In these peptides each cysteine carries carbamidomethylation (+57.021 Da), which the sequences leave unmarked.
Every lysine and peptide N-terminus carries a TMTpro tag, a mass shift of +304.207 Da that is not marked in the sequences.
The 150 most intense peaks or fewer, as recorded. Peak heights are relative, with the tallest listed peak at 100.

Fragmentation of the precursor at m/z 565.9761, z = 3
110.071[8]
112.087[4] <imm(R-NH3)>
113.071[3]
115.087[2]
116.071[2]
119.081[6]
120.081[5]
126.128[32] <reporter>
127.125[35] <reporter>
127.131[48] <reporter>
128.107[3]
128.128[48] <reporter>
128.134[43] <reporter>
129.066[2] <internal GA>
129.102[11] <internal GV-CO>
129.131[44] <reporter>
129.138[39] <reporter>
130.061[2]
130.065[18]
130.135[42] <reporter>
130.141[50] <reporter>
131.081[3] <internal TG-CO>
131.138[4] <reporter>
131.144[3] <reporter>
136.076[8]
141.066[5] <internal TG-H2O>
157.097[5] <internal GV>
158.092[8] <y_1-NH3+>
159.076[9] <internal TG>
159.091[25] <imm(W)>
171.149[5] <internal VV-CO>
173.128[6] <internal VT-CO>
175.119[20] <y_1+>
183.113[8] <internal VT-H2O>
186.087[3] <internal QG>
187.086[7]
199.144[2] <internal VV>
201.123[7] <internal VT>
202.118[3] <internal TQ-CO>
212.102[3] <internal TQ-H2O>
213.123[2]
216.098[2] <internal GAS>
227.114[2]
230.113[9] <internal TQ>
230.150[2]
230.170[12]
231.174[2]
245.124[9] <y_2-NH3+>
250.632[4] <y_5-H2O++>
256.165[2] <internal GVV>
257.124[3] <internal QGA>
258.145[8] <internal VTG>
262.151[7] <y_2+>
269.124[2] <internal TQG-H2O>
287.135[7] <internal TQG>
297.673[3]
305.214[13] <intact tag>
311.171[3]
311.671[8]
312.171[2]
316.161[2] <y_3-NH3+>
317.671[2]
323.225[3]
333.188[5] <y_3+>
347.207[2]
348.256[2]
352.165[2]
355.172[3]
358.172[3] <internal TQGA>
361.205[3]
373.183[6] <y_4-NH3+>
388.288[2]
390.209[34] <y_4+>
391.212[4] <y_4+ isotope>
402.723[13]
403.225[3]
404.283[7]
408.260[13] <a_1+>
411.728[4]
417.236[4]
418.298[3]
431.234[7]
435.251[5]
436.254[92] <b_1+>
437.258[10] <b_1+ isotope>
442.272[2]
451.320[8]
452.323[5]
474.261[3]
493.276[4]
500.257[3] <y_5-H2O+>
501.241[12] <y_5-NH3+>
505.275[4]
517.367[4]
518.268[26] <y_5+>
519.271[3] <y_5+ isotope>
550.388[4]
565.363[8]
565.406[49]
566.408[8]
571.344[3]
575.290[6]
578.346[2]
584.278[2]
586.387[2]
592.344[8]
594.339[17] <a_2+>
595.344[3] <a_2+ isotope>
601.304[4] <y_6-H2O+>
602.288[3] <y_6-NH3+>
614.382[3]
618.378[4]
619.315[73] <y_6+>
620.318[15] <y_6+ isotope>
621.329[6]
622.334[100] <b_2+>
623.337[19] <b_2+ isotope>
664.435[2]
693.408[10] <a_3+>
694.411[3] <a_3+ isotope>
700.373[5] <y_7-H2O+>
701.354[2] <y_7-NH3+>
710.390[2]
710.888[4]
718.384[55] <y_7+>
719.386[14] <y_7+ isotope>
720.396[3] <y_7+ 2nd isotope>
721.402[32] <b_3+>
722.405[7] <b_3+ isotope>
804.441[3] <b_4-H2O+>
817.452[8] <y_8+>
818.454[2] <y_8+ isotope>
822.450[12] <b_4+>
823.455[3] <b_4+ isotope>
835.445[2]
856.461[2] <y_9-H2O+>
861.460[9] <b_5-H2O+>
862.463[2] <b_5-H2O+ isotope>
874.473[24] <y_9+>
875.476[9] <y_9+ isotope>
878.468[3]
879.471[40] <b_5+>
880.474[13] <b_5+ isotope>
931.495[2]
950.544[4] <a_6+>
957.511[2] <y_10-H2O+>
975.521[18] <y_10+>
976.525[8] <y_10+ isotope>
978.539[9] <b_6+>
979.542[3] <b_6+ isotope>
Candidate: MWVTGVVTQGASR 99%
Elemental formula: C68[13C]7H123N19[15N]2O21S
Calculated mass: 1694.9099 Da
Error: -2.0 ppm
Bond coverage: 12 of 12
From protein: Lactadherin (MFGE8, Q08431)
Position in protein: 136-148
Taxon: Homo sapiens
Neutral mass: 1694.906 Da

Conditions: The sample was prepared from Homo sapiens. Digested with trypsin. The peptide ions were fragmented by HCD; the mass spectrometer was Orbitrap Exploris 480.